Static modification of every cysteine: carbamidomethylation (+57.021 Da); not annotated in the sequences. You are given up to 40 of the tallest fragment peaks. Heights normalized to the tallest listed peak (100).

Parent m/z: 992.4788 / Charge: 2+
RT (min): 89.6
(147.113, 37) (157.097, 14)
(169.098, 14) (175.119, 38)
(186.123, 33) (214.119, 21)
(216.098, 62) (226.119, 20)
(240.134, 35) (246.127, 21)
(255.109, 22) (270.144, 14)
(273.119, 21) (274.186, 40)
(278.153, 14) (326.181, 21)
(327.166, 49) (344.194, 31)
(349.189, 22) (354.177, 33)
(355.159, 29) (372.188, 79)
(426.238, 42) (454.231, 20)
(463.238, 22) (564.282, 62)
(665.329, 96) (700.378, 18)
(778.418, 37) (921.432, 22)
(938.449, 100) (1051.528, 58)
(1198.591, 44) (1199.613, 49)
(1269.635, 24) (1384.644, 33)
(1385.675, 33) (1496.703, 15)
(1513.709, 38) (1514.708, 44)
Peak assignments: y1 +K at 147.113; y2 +M at 278.153; y3 +A at 349.189; y4 +N at 463.238; y5 +T at 564.282; y6 +T at 665.329; y7 +I at 778.418; y8 +C at 938.449; y9 +L at 1051.528; y10 +F at 1198.591; y11 +A at 1269.635; y12 +D at 1384.644; y13 +E at 1513.709; b2 +VG at 157.097; b4 +TN at 372.188; b3-H2O at 240.134; b4-H2O at 354.177; b4-NH3 at 355.159; b5-NH3 at 454.231; a4 at 344.194; int. NV-CO at 186.123; int. NV at 214.119; int. TN at 216.098; int. GTN-H2O at 255.109; int. GTN at 273.119; y13+i at 1514.708
First choice: VGTNVEDAFLCITTNAMK (almost certain, 99%)
Calculated monoisotopic mass: 1982.9441 Da
Explained intensity: 72%
Observed mass: 1982.943 Da
Order not fixed by the main ion series: V1-G2, T3-N4

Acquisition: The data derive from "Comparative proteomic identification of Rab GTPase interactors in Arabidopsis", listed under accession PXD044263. The sample was sourced from Arabidopsis thaliana. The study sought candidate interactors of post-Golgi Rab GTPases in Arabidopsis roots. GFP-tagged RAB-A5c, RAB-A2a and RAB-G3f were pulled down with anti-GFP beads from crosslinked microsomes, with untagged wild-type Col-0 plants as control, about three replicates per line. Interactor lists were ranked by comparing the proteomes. The sample: strain: Col-0; material: roots; treatment: naphthyl acetic acid; dose: 5 µM; time: 3 days after treatment (17 days growth); medium: 0.3x Murashige and Skoog, 1% sucrose, liquid; extract: anti-GFP co-immunoprecipitation of crosslinked microsomes. Proteolysis was carried out with trypsin. These spectra were measured on Q Exactive.